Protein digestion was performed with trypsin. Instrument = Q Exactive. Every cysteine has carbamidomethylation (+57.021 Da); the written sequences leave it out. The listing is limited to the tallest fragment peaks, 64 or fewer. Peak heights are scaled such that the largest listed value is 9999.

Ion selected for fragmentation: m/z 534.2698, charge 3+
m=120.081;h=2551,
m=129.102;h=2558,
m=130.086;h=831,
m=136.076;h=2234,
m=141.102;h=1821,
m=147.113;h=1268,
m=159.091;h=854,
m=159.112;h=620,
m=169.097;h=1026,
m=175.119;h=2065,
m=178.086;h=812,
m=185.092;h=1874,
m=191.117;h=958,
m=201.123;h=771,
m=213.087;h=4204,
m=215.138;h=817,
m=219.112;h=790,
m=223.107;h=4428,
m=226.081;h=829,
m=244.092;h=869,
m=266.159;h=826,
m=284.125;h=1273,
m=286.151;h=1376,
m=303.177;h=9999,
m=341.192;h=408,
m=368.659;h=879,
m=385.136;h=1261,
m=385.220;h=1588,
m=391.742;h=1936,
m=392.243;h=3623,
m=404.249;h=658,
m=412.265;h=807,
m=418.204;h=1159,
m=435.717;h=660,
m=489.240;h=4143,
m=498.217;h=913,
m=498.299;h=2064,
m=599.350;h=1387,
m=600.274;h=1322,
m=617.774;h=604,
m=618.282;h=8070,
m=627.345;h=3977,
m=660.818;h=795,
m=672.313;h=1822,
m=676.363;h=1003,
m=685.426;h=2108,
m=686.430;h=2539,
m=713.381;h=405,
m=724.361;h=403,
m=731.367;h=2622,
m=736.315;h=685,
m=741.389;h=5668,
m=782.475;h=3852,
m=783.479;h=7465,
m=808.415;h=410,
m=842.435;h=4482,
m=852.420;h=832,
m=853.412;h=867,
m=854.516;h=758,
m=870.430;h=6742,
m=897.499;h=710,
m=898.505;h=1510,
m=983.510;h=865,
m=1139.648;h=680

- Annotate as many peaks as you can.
  y2: 303.177
y5: 618.282
b7: 870.430
b6: 741.389
a7: 842.435
y4: 489.240
b5: 627.345
y6: 731.367
y1: 175.119
b4: 498.299
b3: 385.220
a5: 599.350
y2-NH3: 286.151
y5-H2O: 600.274
y3: 418.204
int EN: 244.092
b7-NH3: 853.412
b8: 983.510
b7-H2O: 852.420
int EN-H2O: 226.081
b7(2+): 435.717
b6-NH3: 724.361

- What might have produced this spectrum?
  IRDLENELEADQR (prob. 99%)

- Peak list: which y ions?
  y1, y2, y3, y4, y5 and y6.